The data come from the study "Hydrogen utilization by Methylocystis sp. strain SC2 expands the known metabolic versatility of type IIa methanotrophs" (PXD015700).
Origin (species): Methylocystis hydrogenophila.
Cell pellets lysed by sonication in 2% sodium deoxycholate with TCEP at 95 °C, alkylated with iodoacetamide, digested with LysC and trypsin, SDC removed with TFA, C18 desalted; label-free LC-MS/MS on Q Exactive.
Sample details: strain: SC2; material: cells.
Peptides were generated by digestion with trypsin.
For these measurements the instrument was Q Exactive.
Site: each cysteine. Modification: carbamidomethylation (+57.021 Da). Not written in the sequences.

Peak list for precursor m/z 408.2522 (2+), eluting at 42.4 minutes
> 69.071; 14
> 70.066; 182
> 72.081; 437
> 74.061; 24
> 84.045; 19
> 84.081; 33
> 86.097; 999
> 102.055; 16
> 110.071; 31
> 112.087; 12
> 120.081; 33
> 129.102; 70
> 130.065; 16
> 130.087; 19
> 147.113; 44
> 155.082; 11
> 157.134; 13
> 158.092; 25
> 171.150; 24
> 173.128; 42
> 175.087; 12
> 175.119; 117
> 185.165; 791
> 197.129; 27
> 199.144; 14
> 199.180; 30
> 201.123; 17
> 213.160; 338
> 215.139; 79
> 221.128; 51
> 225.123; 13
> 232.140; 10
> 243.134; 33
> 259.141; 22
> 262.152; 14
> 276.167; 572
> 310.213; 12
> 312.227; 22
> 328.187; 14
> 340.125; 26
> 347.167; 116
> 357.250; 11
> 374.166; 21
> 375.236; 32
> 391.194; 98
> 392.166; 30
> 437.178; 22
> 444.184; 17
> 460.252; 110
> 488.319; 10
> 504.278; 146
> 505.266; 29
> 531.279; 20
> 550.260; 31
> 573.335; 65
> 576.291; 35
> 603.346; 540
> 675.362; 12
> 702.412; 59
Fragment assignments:
175.119: y1
276.167: y2
391.194: y3
504.278: y4
603.346: y5
702.412: y6
213.160: b2
312.227: b3
158.092: y1-NH3
259.141: y2-NH3
374.166: y3-NH3
185.165: a2
171.150: int. VV-CO
199.144: int. VV
328.187: int. VID
72.081: immonium V
74.061: immonium T
86.097: immonium L/I
112.087: immonium R-NH3
Hits:
1. LVVIDTR: confident, 99%
Monoisotopic mass: 814.4913 Da
Explained intensity: 75%
Precursor neutral mass: 814.490 Da